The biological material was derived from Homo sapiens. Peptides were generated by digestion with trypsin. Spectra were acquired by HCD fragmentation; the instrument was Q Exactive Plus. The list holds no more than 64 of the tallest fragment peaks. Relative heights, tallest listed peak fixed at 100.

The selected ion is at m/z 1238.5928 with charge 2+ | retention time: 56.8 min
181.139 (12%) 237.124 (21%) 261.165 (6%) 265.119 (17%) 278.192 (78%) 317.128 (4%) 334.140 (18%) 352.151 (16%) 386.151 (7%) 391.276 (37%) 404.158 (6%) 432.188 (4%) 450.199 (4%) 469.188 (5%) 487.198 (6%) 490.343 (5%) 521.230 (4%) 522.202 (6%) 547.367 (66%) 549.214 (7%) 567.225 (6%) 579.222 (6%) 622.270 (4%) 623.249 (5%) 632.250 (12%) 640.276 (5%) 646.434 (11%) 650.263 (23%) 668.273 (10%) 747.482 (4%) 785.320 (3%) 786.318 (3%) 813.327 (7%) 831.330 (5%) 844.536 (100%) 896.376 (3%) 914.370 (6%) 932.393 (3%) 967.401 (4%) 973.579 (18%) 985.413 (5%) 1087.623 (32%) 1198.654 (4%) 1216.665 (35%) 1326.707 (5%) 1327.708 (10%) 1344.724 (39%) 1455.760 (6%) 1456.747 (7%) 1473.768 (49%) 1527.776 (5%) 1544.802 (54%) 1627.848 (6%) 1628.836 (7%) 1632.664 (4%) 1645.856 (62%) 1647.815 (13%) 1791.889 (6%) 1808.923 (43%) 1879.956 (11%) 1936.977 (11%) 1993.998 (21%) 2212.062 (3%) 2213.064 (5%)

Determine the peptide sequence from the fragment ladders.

In neutral form, the 2+ precursor at m/z 1238.5928 has a mass of 2475.171 Da.

y series from the C-terminal end, starting value H2O + H+ (19.018):
y1 181.139: +162.121 = R(+6.02)
y2 278.192: +97.053 = P
y3 391.276: +113.084 = L/I
y4 490.343: +99.067 = V
y5 547.367: +57.024 = G
y6 646.434: +99.067 = V
y7 747.482: +101.048 = T
y8 844.536: +97.054 = P
y9 973.579: +129.043 = E
y10 1087.623: +114.044 = N
y11 1216.665: +129.042 = E
y12 1344.724: +128.059 = Q
y13 1473.768: +129.044 = E
y14 1544.802: +71.034 = A
y15 1645.856: +101.054 = T
y16 1808.923: +163.067 = Y
y17 1879.956: +71.033 = A
y18 1936.977: +57.021 = G
y19 1993.998: +57.021 = G
y21 2212.062: +218.064 = possibly A + M(+15.99), or M + S (order not shown)
From the final y ion to the full peptide (MH+): 264.12 = possibly T + Y (order not shown)

The b series is read from the N-terminus and starts from a proton (1.007):
b2 265.119: +264.112 = possibly T + Y (order not shown)
b3 352.151: +87.032 = S
b? 668.273: +316.122 = a gap that this step does not resolve
b? 831.330: +163.057 = Y

The complement of y 1993.998 lies 131.04 from b 352.151: M

From these steps alone: {264.112}SMGGAYTAEQENEPTVGVLPR(+6.02). Any L could be I.

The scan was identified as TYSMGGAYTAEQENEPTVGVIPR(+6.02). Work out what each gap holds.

TY weighs 264.111, for the gap of 264.112.
Total: 2475.168 Da calculated, 2475.171 Da from the precursor.

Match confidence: firm
Interpreted peaks: y1 +R(+6.02) at 181.139; y2 +P at 278.192; y3 +I at 391.276; y4 +V at 490.343; y5 +G at 547.367; y6 +V at 646.434; y7 +T at 747.482; y8 +P at 844.536; y9 +E at 973.579; y10 +N at 1087.623; y11 +E at 1216.665; y12 +Q at 1344.724; y13 +E at 1473.768; y14 +A at 1544.802; y15 +T at 1645.856; y16 +Y at 1808.923; y17 +A at 1879.956; y18 +G at 1936.977; y19 +G at 1993.998; y21 +SM at 2212.062; b2 +TY at 265.119; b3 +S at 352.151; b7 at 668.273; b8 +Y at 831.330; b15 at 1632.664; y2-17 at 261.165; y11-18 at 1198.654; y12-18 at 1326.707; y12-17 at 1327.708; y13-18 at 1455.760; y13-17 at 1456.747; y14-17 at 1527.776; y15-18 at 1627.848; y15-17 at 1628.836; y16-17 at 1791.889; b3-18 at 334.140; b5-18 at 522.202; b6-18 at 579.222; b7-18 at 650.263; b8-18 at 813.327; b9-18 at 914.370; b10-18 at 985.413; a2 at 237.124; a7 at 640.276; MGGA internal at 317.128; y21 M+1 at 2213.064